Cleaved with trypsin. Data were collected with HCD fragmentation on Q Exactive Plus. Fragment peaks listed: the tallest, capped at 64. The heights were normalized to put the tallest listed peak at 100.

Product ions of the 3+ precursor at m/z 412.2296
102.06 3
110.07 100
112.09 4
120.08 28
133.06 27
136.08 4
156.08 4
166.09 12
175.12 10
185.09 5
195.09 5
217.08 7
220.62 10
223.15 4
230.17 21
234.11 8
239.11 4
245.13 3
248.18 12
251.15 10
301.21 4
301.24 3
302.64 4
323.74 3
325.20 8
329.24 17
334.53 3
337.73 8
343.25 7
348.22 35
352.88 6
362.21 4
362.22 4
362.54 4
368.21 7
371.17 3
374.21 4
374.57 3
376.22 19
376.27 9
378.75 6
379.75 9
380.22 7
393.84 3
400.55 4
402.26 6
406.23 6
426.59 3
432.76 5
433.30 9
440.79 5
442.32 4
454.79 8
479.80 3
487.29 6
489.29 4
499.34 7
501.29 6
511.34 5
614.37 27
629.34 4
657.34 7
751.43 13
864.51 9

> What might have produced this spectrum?
[TMT6plex]-VLGDHLHTN (0.99)

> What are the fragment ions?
{"110.07": "imm. H", "133.06": "y1", "217.08": "y2-17", "223.15": "int(HL-28)", "230.17": "whole tag", "234.11": "y2", "239.11": "int(HT)", "251.15": "int(HL)", "301.24": "a1", "302.64": "y5-17^2+", "329.24": "b1", "371.17": "y3", "376.22": "b5^2+", "406.23": "precursor-18^3+", "432.76": "b6^2+", "442.32": "b2", "499.34": "b3", "501.29": "b7^2+", "614.37": "b4", "751.43": "b5", "864.51": "b6"}